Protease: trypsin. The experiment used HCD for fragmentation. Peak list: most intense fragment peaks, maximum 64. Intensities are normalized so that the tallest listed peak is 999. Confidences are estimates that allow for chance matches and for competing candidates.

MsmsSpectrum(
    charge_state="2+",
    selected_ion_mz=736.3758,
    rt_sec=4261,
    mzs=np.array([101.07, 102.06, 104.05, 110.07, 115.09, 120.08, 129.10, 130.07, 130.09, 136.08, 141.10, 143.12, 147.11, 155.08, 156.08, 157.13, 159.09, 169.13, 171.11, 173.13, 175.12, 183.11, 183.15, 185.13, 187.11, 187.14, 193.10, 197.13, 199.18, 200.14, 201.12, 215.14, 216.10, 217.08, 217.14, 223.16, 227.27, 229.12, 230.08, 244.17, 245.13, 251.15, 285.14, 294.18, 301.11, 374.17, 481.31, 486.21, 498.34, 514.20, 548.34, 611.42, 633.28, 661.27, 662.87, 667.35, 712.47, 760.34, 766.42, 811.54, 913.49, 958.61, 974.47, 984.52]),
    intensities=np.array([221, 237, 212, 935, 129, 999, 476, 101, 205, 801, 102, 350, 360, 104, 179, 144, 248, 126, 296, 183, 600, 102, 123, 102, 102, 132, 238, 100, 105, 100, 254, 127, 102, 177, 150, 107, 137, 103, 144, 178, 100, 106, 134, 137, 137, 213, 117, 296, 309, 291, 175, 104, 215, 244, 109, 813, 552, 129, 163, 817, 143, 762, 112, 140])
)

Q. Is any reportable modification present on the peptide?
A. No.

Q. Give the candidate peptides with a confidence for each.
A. VATDTAFVPFEFK (0.99)

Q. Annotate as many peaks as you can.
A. 102.06 is imm E, 120.08 is imm F, 129.10 is y1-H2O, 130.09 is y1-NH3, 143.12 is a2, 147.11 is y1, 171.11 is b2, 244.17 is a3, 294.18 is y2, 374.17 is int PFE, 667.35 is y5, 766.42 is y6, 913.49 is y7, 984.52 is y8